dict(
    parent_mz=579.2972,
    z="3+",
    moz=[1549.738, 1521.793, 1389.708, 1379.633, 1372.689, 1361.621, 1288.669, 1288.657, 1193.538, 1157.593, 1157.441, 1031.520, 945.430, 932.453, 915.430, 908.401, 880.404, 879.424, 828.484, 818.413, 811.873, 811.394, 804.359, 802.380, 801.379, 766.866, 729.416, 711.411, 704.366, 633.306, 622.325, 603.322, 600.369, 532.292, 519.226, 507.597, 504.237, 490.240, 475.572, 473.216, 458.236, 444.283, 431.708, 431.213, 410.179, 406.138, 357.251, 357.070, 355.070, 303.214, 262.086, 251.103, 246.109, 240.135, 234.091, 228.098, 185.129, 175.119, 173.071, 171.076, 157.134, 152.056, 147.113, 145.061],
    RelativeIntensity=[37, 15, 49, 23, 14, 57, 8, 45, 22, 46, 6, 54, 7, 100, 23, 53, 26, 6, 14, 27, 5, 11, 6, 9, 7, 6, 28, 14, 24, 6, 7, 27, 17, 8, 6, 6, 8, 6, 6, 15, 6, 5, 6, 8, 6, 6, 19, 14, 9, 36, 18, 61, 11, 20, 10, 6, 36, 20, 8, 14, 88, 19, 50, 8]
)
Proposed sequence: TNH[+57.0215]YTPHVEGVSPLK (weak, 60%); else [+57.0215]-TNHYTPHVEGVSPLK (very weak, 10%)
Assigned peaks (top candidate): y1+ at 147.113, y3+ at 357.251, b3+ at 410.179, y4+ at 444.283, b8++ at 504.237, y13+++ at 507.597, y6+ at 600.369, y7-H2O+ at 711.411, y7+ at 729.416, y8+ at 828.484, a7+ at 880.404, b7+ at 908.401, b10+ at 1193.538, b12-H2O+ at 1361.621, b12+ at 1379.633

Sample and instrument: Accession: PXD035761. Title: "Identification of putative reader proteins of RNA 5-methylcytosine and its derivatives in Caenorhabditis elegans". Biological source: Caenorhabditis elegans. For digestion, trypsin was used. The instrument used was Q Exactive. Fragment peaks have been charge-reduced to 1+ wherever their charge could be determined.